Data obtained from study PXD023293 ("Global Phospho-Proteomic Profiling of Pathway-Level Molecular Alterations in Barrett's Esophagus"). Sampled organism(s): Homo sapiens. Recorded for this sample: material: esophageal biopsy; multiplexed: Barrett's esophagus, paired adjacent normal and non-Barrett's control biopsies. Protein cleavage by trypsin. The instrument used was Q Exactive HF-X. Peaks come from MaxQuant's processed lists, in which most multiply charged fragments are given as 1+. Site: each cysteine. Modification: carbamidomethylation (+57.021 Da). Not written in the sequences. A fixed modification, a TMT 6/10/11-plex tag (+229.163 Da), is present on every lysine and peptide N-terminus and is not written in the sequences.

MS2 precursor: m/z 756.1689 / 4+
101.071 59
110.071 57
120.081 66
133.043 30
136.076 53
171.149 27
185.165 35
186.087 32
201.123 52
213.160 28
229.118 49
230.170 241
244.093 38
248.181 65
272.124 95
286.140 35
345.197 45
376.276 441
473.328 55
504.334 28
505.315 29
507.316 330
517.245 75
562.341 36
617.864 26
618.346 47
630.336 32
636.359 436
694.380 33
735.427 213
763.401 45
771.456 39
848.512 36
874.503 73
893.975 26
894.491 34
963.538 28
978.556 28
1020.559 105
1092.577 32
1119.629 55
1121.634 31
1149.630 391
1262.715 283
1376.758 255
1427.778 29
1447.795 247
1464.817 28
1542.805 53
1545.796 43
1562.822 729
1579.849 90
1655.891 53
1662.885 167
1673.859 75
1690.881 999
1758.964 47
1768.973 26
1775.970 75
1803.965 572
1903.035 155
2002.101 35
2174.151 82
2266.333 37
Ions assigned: 376.28 is y1, 507.32 is y2, 636.36 is y3, 735.43 is y4, 848.51 is y5, 963.54 is y6, 1020.56 is y7, 1119.63 is y8, 345.20 is b1, 517.25 is b3, 874.50 is b4, 1149.63 is b6, 1262.72 is b7, 1376.76 is b8, 1447.80 is b9, 1562.82 is b10, 1690.88 is b11, 1803.97 is b12, 1903.04 is b13, 2002.10 is b14, 2174.15 is b16, 618.35 is y3-H2O, 1545.80 is b10-NH3, 1673.86 is b11-NH3, 893.98 is b12-NH3^2, 1121.63 is a6, 1662.89 is a11, 1775.97 is a12, 185.17 is internal LV-CO, 186.09 is internal NA, 201.12 is internal DL-CO, 213.16 is internal LV, 229.12 is internal DL, 244.09 is internal DQ, 272.12 is internal VGD, 286.14 is internal GDL, 101.07 is immonium Q, 120.08 is immonium F, 230.17 is cleaved tag
Possible sequences:
* DGDKFQINADQLVVGDLVEMK (0.99)
Formula: C125[13C]12H224N29[15N]3O41S
Monoisotopic mass: 3020.6461 Da
Explained intensity: 87%
Bonds covered: 18 of 20
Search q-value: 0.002
Protein: Potassium-transporting ATPase alpha chain 1 (ATP4A, P20648)
Location: 185-205
Taxon: Homo sapiens
Neutral mass: 3020.646 Da
Residues the ladder does not order: G2-D3, F5-Q6